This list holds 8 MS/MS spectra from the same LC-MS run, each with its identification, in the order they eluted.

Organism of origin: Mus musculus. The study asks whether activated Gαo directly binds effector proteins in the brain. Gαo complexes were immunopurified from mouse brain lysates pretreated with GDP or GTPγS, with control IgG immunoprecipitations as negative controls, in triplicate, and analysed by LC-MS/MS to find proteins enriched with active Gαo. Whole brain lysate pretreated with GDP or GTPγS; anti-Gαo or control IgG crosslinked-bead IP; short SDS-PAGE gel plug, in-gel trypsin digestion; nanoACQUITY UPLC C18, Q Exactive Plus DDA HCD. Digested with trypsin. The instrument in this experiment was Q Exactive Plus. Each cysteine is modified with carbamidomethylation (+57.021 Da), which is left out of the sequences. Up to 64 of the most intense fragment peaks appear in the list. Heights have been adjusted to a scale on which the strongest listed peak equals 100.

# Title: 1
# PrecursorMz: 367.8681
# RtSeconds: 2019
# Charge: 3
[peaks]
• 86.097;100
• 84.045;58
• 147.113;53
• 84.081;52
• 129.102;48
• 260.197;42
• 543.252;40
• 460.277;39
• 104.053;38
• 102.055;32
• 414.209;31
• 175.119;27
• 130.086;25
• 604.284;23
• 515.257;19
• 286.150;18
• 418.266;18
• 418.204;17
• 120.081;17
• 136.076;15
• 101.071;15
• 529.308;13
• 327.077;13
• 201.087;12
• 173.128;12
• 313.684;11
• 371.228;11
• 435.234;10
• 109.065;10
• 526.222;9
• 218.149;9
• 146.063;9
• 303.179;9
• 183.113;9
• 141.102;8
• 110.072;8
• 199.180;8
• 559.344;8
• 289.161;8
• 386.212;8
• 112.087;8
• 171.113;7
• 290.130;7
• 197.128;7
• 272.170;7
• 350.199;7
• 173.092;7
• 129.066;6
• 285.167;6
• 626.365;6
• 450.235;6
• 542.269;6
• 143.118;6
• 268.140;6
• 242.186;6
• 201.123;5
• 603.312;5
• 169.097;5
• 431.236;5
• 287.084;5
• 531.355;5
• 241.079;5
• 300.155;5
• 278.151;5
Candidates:
  REQEVAELK (prob. 99%)
Calculated monoisotopic mass: 1100.5826 Da
Precursor mass error: -0.1 ppm
Bonds covered: 6 of 8
Observed mass: 1100.582 Da
Peak identities: 86.097 [imm L/I]; 84.045 [imm E-H2O]; 147.113 [y1+]; 84.081 [imm K-NH3]; 129.102 [y1-H2O+]; 260.197 [y2+]; 543.252 [b4+]; 460.277 [y4+]; 102.055 [imm E]; 414.209 [b3+]; 130.086 [y1-NH3+]; 515.257 [a4+]; 286.150 [b2+]; 101.071 [imm Q]; 371.228 [y3-H2O+]; 526.222 [b4-NH3+]; 559.344 [y5+]; 386.212 [a3+]; 112.087 [imm R-NH3]; 268.140 [b2-H2O+]; 242.186 [y2-H2O+]; 300.155 [internal-EVA]

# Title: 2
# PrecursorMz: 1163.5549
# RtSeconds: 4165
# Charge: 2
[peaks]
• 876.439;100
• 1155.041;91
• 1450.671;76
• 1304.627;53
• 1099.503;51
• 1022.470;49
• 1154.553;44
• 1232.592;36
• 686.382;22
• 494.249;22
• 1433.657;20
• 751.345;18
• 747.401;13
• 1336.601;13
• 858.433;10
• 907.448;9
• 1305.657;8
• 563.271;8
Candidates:
  RHAEQERDELADEIANSASGK (prob. 90%)
Calculated monoisotopic mass: 2325.0945 Da
Precursor mass error: +0.3 ppm
Bonds covered: 7 of 20
Observed mass: 2325.095 Da
Peak identities: 876.439 [y9+]; 1155.041 [prec-NH3++]; 1450.671 [b12+]; 1304.627 [y13+]; 1022.470 [b8+]; 1154.553 [prec-H2O++]; 494.249 [b4+]; 1433.657 [b12-NH3+]; 751.345 [b6+]; 747.401 [y8+]; 858.433 [y9-H2O+]; 907.448 [b7+]; 563.271 [y6+]

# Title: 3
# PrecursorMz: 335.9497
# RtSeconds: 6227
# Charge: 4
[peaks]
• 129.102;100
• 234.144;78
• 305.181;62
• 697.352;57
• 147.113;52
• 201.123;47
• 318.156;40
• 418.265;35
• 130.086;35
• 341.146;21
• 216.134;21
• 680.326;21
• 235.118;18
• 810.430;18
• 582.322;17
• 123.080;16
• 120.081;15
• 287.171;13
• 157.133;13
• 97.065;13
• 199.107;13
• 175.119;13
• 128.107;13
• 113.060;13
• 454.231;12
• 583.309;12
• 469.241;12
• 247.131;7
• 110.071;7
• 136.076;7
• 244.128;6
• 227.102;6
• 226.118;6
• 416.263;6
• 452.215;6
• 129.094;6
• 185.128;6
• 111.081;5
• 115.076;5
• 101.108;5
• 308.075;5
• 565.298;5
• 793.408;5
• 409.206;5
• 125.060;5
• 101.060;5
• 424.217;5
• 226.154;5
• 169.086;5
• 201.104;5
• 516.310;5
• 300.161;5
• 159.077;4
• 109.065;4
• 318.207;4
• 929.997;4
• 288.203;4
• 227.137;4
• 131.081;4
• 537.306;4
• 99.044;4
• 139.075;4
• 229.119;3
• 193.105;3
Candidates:
  DLKPENLLLASK (prob. 99%)
Calculated monoisotopic mass: 1339.7711 Da
Precursor mass error: -1.1 ppm
Bonds covered: 8 of 11
Observed mass: 1339.770 Da
Peak identities: 129.102 [y1-H2O+]; 234.144 [y2+]; 305.181 [y3+]; 697.352 [b6+]; 147.113 [y1+]; 201.123 [a2+]; 418.265 [y4+]; 130.086 [y1-NH3+]; 341.146 [internal-PEN]; 216.134 [y2-H2O+]; 680.326 [b6-NH3+]; 810.430 [b7+]; 287.171 [y3-H2O+]; 157.133 [internal-LA-CO]; 199.107 [internal-PE-CO]; 454.231 [internal-PENL]; 583.309 [b5+]; 469.241 [internal-KPEN]; 227.102 [internal-PE]; 185.128 [internal-LA]; 101.108 [imm K]; 565.298 [b5-H2O+]; 793.408 [b7-NH3+]; 226.154 [internal-KP]; 159.077 [internal-AS]; 131.081 [internal-AS-CO]; 229.119 [b2+]

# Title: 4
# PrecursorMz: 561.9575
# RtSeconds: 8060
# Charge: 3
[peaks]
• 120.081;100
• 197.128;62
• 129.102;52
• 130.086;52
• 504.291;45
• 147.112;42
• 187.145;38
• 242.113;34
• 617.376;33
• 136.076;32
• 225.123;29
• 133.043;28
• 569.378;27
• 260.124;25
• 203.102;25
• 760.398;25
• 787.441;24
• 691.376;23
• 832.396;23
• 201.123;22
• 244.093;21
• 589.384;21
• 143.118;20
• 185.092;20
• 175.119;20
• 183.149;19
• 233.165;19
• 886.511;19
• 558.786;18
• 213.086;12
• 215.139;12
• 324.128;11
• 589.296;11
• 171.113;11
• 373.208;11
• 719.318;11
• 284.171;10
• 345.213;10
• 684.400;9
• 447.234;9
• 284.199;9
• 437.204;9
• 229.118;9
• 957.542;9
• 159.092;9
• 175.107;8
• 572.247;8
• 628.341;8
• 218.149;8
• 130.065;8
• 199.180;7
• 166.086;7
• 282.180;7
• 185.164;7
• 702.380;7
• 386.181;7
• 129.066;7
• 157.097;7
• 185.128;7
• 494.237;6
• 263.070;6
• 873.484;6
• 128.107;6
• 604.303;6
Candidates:
  [Gln->pyro-Glu]-QLETIDQLHLEYAK (prob. 90%)
Calculated monoisotopic mass: 1682.8516 Da
Precursor mass error: -0.5 ppm
Bonds covered: 6 of 13
Observed mass: 1682.851 Da
Peak identities: 197.128 [a2+]; 129.102 [y1-H2O+]; 130.086 [y1-NH3+]; 147.112 [y1+]; 136.076 [imm Y]; 225.123 [b2+]; 760.398 [y6+]; 201.123 [y2-NH3+]; 558.786 [y9++]; 437.204 [b4-H2O+]; 218.149 [y2+]; 494.237 [internal-DQLH]; 873.484 [y7+]

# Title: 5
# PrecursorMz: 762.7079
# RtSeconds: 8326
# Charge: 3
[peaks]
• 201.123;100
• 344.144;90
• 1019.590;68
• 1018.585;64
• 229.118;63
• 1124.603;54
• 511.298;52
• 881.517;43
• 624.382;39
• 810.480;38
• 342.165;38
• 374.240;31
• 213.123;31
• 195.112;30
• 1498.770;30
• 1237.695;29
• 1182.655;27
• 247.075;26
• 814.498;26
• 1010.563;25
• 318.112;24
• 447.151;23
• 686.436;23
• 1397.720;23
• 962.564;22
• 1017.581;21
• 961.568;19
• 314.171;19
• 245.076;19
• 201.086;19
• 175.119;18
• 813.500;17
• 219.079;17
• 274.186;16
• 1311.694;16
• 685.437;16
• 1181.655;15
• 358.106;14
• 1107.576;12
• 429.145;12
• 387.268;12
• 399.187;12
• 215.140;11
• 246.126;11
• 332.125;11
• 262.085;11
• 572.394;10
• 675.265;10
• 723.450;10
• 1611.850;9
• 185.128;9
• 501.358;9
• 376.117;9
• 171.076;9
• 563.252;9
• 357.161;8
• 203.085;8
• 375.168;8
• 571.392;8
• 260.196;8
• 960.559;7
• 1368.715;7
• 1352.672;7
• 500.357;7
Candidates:
  VEDMAELTCLNEASVLHNLK (prob. 99%)
Calculated monoisotopic mass: 2285.1032 Da
Precursor mass error: -0.6 ppm
Bonds covered: 15 of 19
Observed mass: 2285.102 Da
Peak identities: 201.123 [a2+]; 344.144 [b3+]; 229.118 [b2+]; 1124.603 [y10+]; 511.298 [y4+]; 881.517 [y8+]; 624.382 [y5+]; 810.480 [y7+]; 374.240 [y3+]; 1498.770 [y13+]; 1237.695 [y11+]; 247.075 [internal-DM]; 1010.563 [y9+]; 318.112 [internal-DMA]; 447.151 [internal-EDMA]; 1397.720 [y12+]; 314.171 [internal-AEL]; 245.076 [internal-ED]; 201.086 [internal-AE]; 219.079 [internal-DM-CO]; 358.106 [internal-EDM-H2O]; 1107.576 [y10-NH3+]; 215.140 [internal-LT]; 332.125 [internal-MAE]; 262.085 [internal-TC]; 675.265 [b6+]; 723.450 [y6+]; 1611.850 [y14+]; 376.117 [internal-EDM]; 357.161 [internal-LTC-H2O]; 203.085 [internal-MA]; 375.168 [internal-LTC]; 260.196 [y2+]

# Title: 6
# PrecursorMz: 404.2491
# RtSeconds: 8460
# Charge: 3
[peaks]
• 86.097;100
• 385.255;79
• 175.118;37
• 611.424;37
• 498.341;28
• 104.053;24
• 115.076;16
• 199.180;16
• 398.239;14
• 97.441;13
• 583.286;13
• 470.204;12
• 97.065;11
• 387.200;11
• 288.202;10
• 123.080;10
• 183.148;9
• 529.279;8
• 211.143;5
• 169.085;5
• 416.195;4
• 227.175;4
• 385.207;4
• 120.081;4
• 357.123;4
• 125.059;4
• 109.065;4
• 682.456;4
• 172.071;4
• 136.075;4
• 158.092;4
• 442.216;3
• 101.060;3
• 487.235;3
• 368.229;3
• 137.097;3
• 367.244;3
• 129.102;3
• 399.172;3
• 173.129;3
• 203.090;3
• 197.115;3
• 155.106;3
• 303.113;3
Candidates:
  LIGNMALLPLR (prob. 99%)
Calculated monoisotopic mass: 1209.7267 Da
Precursor mass error: -1.1 ppm
Bonds covered: 8 of 10
Observed mass: 1209.725 Da
Peak identities: 86.097 [imm L/I]; 385.255 [y3+]; 175.118 [y1+]; 611.424 [y5+]; 498.341 [y4+]; 104.053 [imm M]; 199.180 [a2+]; 398.239 [b4+]; 583.286 [b6-NH3+]; 288.202 [y2+]; 183.148 [internal-LP-CO]; 529.279 [b5+]; 211.143 [internal-LP]; 416.195 [internal-IGNM]; 227.175 [b2+]; 682.456 [y6+]; 172.071 [internal-GN]; 158.092 [y1-NH3+]; 368.229 [y3-NH3+]; 367.244 [y3-H2O+]; 303.113 [internal-GNM]

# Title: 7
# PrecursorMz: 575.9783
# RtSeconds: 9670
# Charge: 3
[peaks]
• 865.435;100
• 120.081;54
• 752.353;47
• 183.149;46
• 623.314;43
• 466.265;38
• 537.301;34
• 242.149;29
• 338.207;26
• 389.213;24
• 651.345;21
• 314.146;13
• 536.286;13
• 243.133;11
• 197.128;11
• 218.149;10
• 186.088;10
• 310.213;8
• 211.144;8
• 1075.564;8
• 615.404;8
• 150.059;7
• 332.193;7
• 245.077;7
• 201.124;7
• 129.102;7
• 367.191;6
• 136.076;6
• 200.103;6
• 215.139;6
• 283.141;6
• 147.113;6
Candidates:
  [Gln->pyro-Glu]-QLLQANPILESFGNAK (prob. 99%)
Calculated monoisotopic mass: 1724.9097 Da
Precursor mass error: +1.9 ppm
Bonds covered: 12 of 15
Observed mass: 1724.913 Da
Peak identities: 865.435 [y8+]; 120.081 [imm F]; 752.353 [y7+]; 183.149 [internal-PI-CO]; 623.314 [y6+]; 466.265 [b4+]; 537.301 [b5+]; 242.149 [internal-LQ]; 338.207 [b3+]; 389.213 [y4+]; 651.345 [b6+]; 314.146 [internal-QAN]; 536.286 [y5+]; 243.133 [internal-LE]; 197.128 [a2+]; 218.149 [y2+]; 186.088 [internal-AN]; 310.213 [a3+]; 211.144 [internal-PI]; 1075.564 [y10+]; 332.193 [y3+]; 201.124 [y2-NH3+]; 129.102 [y1-H2O+]; 200.103 [internal-QA]; 215.139 [internal-LE-CO]; 283.141 [internal-ANP]; 147.113 [y1+]

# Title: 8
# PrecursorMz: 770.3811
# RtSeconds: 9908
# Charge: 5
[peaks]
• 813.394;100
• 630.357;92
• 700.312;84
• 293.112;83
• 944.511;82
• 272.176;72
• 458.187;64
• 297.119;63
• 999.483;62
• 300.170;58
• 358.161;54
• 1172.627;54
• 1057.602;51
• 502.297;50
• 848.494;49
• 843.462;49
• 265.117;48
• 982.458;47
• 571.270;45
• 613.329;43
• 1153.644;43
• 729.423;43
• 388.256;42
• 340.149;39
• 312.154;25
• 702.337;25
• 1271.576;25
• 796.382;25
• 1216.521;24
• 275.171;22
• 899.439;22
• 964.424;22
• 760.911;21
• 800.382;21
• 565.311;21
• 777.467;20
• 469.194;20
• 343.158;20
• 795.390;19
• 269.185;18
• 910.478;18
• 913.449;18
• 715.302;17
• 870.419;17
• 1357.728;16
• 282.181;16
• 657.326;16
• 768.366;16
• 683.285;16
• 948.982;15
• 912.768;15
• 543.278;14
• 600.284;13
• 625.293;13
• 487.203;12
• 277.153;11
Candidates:
  NVEDIELWLYEVEGHLASDDYGKDLTNVQNLQK (prob. 99%)
Calculated monoisotopic mass: 3846.8588 Da
Precursor mass error: +2.7 ppm
Bonds covered: 18 of 32
Observed mass: 3846.869 Da
Peak identities: 813.394 [b7+]; 630.357 [y5+]; 700.312 [b6+]; 293.112 [internal-YE]; 944.511 [y8+]; 272.176 [internal-LW-CO]; 458.187 [b4+]; 999.483 [b8+]; 300.170 [internal-LW]; 358.161 [internal-EDI]; 1172.627 [y10+]; 1057.602 [y9+]; 502.297 [y4+]; 843.462 [y7+]; 265.117 [internal-YE-CO]; 982.458 [b8-NH3+]; 571.270 [b5+]; 613.329 [y5-NH3+]; 729.423 [y6+]; 388.256 [y3+]; 340.149 [internal-EDI-H2O]; 796.382 [b7-NH3+]; 275.171 [y2+]; 760.911 [y13++]; 343.158 [b3+]; 795.390 [b7-H2O+]; 1357.728 [y12+]; 683.285 [b6-NH3+]; 912.768 [y24+++]; 543.278 [a5+]; 487.203 [internal-EDIE]; 277.153 [internal-LY]